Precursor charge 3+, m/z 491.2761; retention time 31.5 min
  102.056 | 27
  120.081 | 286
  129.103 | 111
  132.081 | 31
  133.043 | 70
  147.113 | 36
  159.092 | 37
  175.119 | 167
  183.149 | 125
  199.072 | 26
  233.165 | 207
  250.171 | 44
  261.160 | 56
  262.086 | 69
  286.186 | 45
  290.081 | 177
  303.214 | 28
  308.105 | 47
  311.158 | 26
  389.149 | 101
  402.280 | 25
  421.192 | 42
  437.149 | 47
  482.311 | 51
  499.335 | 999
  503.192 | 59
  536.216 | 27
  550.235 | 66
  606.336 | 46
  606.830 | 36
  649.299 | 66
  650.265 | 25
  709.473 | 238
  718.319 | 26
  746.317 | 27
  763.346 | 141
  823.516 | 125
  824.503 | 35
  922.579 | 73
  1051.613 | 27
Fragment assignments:
  102.056 E immonium
  120.081 F immonium
  133.043 C(cam) immonium
  175.119 y1+
  233.165 a2+
  250.171 y4++
  261.160 b2+
  262.086 internal-C(cam)E-CO
  286.186 y2-NH3+
  290.081 internal-C(cam)E
  303.214 y2+
  308.105 internal-FC(cam)
  389.149 internal-C(cam)EV
  402.280 y3+
  421.192 b3+
  437.149 internal-FC(cam)E
  482.311 y4-NH3+
  499.335 y4+
  503.192 internal-C(cam)EVN
  536.216 internal-FC(cam)EV
  550.235 b4+
  606.336 y10++
  649.299 b5+
  709.473 y6+
  746.317 b6-NH3+
  763.346 b6+
  823.516 y7+
  922.579 y8+
Potential peptides:
- LFC(cam)EVNPIPVKR: 0.99
Mods: carbamidomethylation on C3
Theoretical neutral mass: 1470.8017 Da
Error: +3.2 ppm
Explained intensity: 86%
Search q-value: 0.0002
Source protein: 4-hydroxy-tetrahydrodipicolinate synthase (dapA, B0M935)
Organism: Anaerostipes caccae
Precursor neutral mass: 1470.806 Da

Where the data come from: Organisms in this study: Anaerostipes caccae and Pseudoramibacter alactolyticus. Experimental condition: material: cells; time: mid-exponential phase. The protease used was trypsin. Setup: Q Exactive, HCD.